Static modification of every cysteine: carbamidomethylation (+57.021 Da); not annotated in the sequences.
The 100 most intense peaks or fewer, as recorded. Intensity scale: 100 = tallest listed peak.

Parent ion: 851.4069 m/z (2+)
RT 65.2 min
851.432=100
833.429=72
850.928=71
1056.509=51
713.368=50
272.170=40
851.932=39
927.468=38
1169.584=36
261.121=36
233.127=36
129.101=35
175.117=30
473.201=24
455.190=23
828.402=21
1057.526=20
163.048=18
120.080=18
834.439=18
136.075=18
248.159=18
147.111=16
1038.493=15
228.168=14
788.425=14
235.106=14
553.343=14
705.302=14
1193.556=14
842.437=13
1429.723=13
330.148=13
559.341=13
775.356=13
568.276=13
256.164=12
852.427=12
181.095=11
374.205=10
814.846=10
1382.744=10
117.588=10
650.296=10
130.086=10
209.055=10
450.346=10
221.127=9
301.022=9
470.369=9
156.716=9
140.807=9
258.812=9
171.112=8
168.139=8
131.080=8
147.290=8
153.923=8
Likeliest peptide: SANPYIEVDCPAIPR
Est. probability: 90%
Explained intensity: 29%
Bonds covered: 9 of 14
Taxon: Nitrospira moscoviensis
Order taken from the database: S1-N3, P4-Y5, P11-I13
Explained peaks: 175.117 = y1 | 272.170 = y2 | 553.343 = y5 | 713.368 = y6 | 828.402 = y7 | 927.468 = y8 | 1056.509 = y9 | 1169.584 = y10 | 1429.723 = y12 | 775.356 = b7 | 1038.493 = y9-18 | 131.080 = a2 | 374.205 = int. PYI | 136.075 = imm. Y

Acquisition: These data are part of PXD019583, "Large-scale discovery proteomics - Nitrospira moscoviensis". Sample: Nitrospira moscoviensis. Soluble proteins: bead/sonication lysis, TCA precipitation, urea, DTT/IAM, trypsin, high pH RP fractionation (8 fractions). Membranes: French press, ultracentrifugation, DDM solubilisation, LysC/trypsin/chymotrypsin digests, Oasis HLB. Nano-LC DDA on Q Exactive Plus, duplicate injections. Sample conditions: run type: fraction series; strain: M-1; genome: NZ_CP011801.1; material: cells; medium: NOB mineral salts medium with nitrite; setting: membrane bioreactor, steady state; extract: soluble protein fraction, high pH reversed-phase fractionated; fraction: high pH fraction 4. Protease for the digest: trypsin.